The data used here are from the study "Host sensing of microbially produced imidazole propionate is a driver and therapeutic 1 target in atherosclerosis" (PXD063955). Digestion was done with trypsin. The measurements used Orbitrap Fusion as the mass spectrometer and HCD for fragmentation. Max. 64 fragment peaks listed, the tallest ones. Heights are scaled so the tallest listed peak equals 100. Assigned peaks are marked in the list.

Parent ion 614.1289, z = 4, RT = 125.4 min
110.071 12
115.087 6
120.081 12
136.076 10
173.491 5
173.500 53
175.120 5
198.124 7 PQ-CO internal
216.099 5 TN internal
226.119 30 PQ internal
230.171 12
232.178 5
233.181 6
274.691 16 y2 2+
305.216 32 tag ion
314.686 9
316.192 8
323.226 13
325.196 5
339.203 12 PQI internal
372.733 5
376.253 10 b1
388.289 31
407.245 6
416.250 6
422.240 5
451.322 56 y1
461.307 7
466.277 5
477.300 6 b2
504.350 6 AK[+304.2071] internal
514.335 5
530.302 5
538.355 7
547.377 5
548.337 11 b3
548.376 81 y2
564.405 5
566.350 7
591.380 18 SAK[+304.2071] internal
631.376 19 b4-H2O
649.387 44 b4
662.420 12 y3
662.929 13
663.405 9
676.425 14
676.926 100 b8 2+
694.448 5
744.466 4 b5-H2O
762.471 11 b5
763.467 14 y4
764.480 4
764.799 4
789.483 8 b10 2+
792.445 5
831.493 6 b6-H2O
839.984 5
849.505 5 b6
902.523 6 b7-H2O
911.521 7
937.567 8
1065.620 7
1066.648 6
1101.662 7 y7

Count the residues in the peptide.
Its length is 15 residues.

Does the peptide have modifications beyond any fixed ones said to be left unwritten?
Yes; a TMTpro tag on the N-terminus, a TMTpro tag on K8 and a TMTpro tag on K15.

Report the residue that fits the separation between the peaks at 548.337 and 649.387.
Observed 101.050, residue mass 101.048, matched to threonine (T).

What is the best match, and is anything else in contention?
[+304.2071]-ATATISAK[+304.2071]PQITNPK[+304.2071], probability 99%